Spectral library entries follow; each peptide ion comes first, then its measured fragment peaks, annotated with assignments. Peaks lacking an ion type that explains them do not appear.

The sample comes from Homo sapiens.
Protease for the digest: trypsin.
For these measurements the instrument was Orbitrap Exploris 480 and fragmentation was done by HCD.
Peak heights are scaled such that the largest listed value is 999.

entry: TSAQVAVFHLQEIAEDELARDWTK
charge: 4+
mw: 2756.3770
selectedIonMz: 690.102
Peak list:
120.081:447 [immonium F];
129.102:346 [y1-H2O];
130.086:248 [y1-NH3];
131.081:227 [SA-CO internal];
143.118:192 [VA-CO internal];
147.113:435 [y1];
159.076:145 [SA internal];
161.092:999 [a2];
171.076:802 [b2-H2O];
171.113:394 [VA internal];
189.087:744 [b2];
200.103:704 [AQ internal];
200.138:208 [QV-CO internal];
228.134:134 [QV internal];
242.114:554 [b3-H2O];
248.161:212 [y2];
285.134:214 [FH internal];
287.135:148 [SAQ internal];
299.171:256 [AQV internal];
388.182:235 [b4];
434.240:255 [y3];
455.241:134 [AVFH internal];
509.767:139 [y8²⁺];
651.993:252 [y16³⁺];
652.326:391 [y16³⁺ 13C];
701.017:269 [y17³⁺];
757.717:373 [y19³⁺];
758.052:587 [y19³⁺ 13C];
776.406:235 [y6];
788.389:143 [y13²⁺];
790.743:317 [y20³⁺];
843.905:154 [y14-NH3²⁺];
852.417:252 [y14²⁺];
889.485:149 [y7];
908.957:459 [y15²⁺];
977.487:476 [y16²⁺];
1018.526:180 [y8];
1051.029:354 [y17²⁺];
1100.562:166 [y18²⁺];
1133.562:241 [y9];
1136.078:277 [y19²⁺];
1262.607:180 [y10];
1333.641:319 [y11];
1446.718:132 [y12]
//
Confidence: high, 99%

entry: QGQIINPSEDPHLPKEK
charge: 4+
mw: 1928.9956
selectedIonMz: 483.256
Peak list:
129.102:999 [y1-H2O];
130.086:202 [y1-NH3];
147.113:291 [y1];
169.061:77 [b2-NH3];
186.088:130 [b2];
251.151:79 [y4²⁺];
258.143:189 [y2-H2O];
276.154:160 [y2];
296.134:140 [b3-H2O];
297.118:367 [b3-NH3];
314.145:535 [b3];
348.201:88 [PHL internal];
376.225:112 [y6²⁺];
399.231:97 [a4];
409.220:180 [b4-H2O];
410.206:168 [b4-NH3];
424.754:399 [y7²⁺];
427.229:357 [b4];
429.161:280 [PSED internal];
501.300:486 [y4];
590.306:138 [y10²⁺];
638.828:255 [y11²⁺];
663.269:73 [PSEDPH internal];
848.505:282 [y7]
//
Confidence: high, 99%